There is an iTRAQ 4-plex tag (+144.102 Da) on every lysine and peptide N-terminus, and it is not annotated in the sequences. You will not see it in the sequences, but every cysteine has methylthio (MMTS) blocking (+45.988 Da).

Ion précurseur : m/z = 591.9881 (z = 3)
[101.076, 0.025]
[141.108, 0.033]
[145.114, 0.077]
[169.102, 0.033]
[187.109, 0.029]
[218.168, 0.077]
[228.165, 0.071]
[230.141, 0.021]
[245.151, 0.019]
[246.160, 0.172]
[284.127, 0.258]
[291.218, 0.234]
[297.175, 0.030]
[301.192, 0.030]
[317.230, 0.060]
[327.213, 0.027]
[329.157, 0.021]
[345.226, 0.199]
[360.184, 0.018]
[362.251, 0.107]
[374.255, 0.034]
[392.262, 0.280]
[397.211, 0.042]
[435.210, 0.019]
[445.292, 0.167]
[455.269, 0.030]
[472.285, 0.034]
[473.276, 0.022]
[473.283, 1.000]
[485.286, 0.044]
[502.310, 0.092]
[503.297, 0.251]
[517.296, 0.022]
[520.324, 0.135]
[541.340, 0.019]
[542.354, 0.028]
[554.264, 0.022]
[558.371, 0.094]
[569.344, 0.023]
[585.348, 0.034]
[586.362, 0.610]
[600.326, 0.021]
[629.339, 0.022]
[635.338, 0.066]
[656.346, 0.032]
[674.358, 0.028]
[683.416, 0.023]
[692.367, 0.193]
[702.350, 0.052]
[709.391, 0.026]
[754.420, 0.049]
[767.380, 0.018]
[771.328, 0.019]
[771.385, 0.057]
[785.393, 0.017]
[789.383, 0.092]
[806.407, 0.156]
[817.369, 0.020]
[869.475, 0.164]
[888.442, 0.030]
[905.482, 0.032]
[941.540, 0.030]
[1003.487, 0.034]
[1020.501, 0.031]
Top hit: TVQLPADVNGDQTK
Estimated probability: 0.99
PTMs: only the fixed ones
Calculated monoisotopic mass: 1772.9512 Da
Precursor mass error: -4.9 ppm
Bonds covered: 13 of 13
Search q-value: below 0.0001
Identified fragments: b(3) 473.28, b(4) 586.36, y(2) 392.26, y(3)-NH3 503.30, y(1) 291.22, b(2) 345.23, y(5) 692.37, b(1) 246.16, a(3) 445.29, b(7) 869.48, y(6) 806.41, y(3) 520.32, a(4) 558.37, y(3)-H2O 502.31, y(6)-NH3 789.38, y(4) 635.34, a(2) 317.23, y(8)-NH3 1003.49, y(2)-H2O 374.26, y(7) 905.48, y(8) 1020.50, b(3)-H2O 455.27, y(7)-NH3 888.44, y(5)-H2O 674.36, b(2)-H2O 327.21, b(5) 683.42, b(4)-NH3 569.34

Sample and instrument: The analysed material came from Acidithiobacillus ferrooxidans ATCC 53993. Experimental condition: strain: ATCC 53993; material: cells; itraq mix: control (114), adapted to 100 mM CdSO4 (115), 60 min shock in 75 mM CdSO4 (116). Protease: trypsin. Instrument: TripleTOF 5600.